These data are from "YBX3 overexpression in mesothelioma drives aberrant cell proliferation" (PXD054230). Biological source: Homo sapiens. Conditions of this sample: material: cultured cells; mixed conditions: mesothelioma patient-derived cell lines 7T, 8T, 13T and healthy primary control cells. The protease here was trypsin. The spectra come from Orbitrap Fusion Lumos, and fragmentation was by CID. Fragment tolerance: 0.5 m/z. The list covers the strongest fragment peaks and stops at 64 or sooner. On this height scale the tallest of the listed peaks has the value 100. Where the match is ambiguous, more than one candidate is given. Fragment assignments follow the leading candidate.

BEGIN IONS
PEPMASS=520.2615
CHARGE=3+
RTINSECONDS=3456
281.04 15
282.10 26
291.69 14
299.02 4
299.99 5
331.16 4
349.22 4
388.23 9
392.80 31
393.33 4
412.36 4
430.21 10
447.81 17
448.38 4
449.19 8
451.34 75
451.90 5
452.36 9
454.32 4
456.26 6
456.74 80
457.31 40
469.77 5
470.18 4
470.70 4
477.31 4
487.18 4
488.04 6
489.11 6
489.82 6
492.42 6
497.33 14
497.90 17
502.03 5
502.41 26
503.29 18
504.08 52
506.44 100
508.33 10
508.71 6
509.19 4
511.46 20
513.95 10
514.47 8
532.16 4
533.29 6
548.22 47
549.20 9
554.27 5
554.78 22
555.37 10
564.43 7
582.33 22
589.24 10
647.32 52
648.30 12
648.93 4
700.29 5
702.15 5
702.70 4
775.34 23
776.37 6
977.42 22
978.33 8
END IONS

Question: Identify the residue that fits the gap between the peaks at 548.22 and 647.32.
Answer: They sit 99.10 apart, and that matches valine (V) (residue mass 99.07).

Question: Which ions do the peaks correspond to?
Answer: 451.34 (y1 +K(tmtpro)), 582.33 (y2 +M), 291.69 (y2^2), 349.22 (y3^2 +D), 392.80 (y4^2 +S), 456.74 (y5^2 +Q), 506.44 (y6^2 +V), 648.93 (y9^2 +DAV), 449.19 (b4), 548.22 (b5 +V), 647.32 (b6 +V), 775.34 (b7 +Q), 388.23 (b7^2), 977.42 (b9 +SD), 554.78 (b10^2 +M), 447.81 (y5-H2O^2), 497.33 (y6-H2O^2), 549.20 (b5 13C), 648.30 (b6 13C), 776.37 (b7 13C), 978.33 (b9 13C)

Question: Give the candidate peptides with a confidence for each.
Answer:
1) FDDAVVQSDMK(tmtpro) (99%)

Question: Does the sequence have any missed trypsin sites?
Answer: The peptide contains none.

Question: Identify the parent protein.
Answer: Heat shock cognate 71 kDa protein (HSPA8, P11142), residues 78 to 88.

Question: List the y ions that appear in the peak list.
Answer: y1, y2, y3, y4, y5, y6 and y9.